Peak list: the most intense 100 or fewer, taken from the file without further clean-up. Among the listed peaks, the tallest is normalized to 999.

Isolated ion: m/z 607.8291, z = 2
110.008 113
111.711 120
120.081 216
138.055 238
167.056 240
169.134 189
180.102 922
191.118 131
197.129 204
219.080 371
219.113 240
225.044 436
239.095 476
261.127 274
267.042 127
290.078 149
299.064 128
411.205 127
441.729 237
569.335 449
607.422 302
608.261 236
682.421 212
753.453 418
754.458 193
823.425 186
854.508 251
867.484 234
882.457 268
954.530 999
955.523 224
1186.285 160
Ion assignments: [(569.335, "y5"), (682.421, "y6 +L"), (753.453, "y7 +A"), (867.484, "y8 +N"), (954.530, "y9 +S"), (261.127, "b2 +LM[+15.9949]"), (197.129, "b2-CH4SO"), (754.458, "y7 isotope")]
Likeliest peptide: LM[+15.9949]SNALSTVTR[+6.0201]
Estimated confidence: firm, 99%
Mods: oxidation on M2 and a heavy SILAC label on R11
Molecular formula: C43[13C]6H89N15O18S
Monoisotopic mass: 1213.6432 Da
Precursor error: +0.4 ppm
Matched intensity: 33%
Cleavages seen: 5 of 10
Species: Homo sapiens
Measured neutral mass: 1213.644 Da

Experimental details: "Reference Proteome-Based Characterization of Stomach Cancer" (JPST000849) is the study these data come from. Organism: Homo sapiens. Gastric cancer cell lysates mixed with a heavy SILAC-labelled reference proteome, digested, peptides fractionated, and fractions analysed by LC-MS/MS on a Q Exactive. Sample details: strain: MKN-45; material: cells; health: stomach cancer; fraction: fraction 7. The protease used was trypsin. How were the spectra acquired? On Q Exactive, using HCD.